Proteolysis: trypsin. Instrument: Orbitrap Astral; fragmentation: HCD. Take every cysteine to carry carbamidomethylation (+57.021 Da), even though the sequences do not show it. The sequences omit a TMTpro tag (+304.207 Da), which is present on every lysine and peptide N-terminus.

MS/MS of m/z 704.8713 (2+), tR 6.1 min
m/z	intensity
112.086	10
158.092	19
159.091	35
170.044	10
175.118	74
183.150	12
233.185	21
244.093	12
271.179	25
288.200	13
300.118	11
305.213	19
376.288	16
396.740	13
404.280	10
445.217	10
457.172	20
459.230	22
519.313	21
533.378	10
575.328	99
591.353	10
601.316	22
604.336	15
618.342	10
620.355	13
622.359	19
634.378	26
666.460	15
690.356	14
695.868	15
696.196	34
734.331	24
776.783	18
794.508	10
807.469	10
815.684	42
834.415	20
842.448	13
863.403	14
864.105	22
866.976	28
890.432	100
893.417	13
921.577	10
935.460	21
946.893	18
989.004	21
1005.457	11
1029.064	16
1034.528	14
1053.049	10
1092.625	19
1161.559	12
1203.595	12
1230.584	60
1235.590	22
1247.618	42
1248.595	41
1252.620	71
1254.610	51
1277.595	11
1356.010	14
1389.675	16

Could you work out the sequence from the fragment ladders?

The uncharged mass of the precursor at m/z 704.8713 (2+) is 1407.728 Da.

The y ladder begins at 19.018 (water plus a proton) and is read from the C-terminus:
y1 175.118: +156.100 = R
y2 288.200: +113.082 = L/I
y4 575.328: +287.128 = perhaps M + R, or T + W (order unknown)
y5 690.356: +115.028 = D
y7 890.432: +200.076 = perhaps A + E (order unknown)
y8 1005.457: +115.025 = D
Remainder from the last y ion to MH+: 403.28 = V with the terminal +304.21

From the N-terminus, the b series, with one proton (1.007) as its origin:
b1 404.280: +403.273 = V with the terminal +304.21
b2 519.313: +115.033 = D
b? 834.415: +315.102 = perhaps E + W (order unknown)
b? 935.460: +101.045 = T
What is left from the last b ion to MH+ less water: 455.26 = residues left unassigned

Across the two ladders, b 935.460 to the complement of y 288.200: 186.08 = W

Result: VD<200.076>DTWLR, incomplete where a mass is shown. Read L as L or I.

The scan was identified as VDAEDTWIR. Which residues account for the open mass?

Gap 200.076 -> AE (200.080)
The whole peptide comes to 1407.732 Da, against 1407.728 measured.

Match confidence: 99%
Peaks accounted for:
| m/z | ion |
|---|---|
| 112.09 | immonium R-NH3 |
| 158.09 | y1-NH3 |
| 159.09 | immonium W |
| 175.12 | y1 |
| 271.18 | y2-NH3 |
| 288.20 | y2 |
| 305.21 | cleaved tag |
| 376.29 | a1 |
| 404.28 | b1 |
| 519.31 | b2 |
| 575.33 | y4 |
| 690.36 | y5 |
| 695.87 | precursor-H2O 2+ |
| 834.42 | b5 |
| 890.43 | y7 |
| 935.46 | b6 |
| 1005.46 | y8 |